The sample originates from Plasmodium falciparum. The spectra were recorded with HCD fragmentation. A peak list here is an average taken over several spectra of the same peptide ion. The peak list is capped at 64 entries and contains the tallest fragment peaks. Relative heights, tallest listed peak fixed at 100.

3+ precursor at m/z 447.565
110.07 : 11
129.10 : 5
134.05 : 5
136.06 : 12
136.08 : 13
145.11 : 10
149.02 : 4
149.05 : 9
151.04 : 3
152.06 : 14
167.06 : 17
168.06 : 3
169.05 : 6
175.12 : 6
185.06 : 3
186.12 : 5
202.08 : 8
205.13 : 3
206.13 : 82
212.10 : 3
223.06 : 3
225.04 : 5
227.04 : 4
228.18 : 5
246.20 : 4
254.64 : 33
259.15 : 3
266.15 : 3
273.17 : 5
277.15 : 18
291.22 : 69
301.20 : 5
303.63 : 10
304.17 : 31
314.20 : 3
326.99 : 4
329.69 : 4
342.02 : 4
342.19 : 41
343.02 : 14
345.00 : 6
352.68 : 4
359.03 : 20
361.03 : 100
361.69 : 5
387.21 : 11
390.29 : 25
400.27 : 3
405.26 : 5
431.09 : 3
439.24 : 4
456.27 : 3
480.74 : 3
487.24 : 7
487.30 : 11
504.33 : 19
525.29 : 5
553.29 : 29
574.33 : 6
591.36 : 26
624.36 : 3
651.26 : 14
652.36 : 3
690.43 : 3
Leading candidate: [+144.1021]-GAS[+79.9663]PNVSNVK[+144.1021]
Estimated confidence: 0.99
Modified residues: an iTRAQ 4-plex tag on the N-terminus, phosphorylation on S3 and an iTRAQ 4-plex tag on K10
Molecular formula: C48[13C]6H94N15[15N]2O20P
Calculated mass: 1339.6741 Da
Matched intensity: 33%
Bonds covered: 6 of 9
Stretches of unproven order: G1-A2, S3-N5
Peak identities:
145.11,intact tag
273.17,b2
291.22,y1
342.19,b3-H3PO4
390.29,y2
439.24,b4-H3PO4
487.30,y3-NH3
504.33,y3
553.29,b5-H3PO4
574.33,y4-NH3
591.36,y4
651.26,b5
652.36,b6-H3PO4
690.43,y5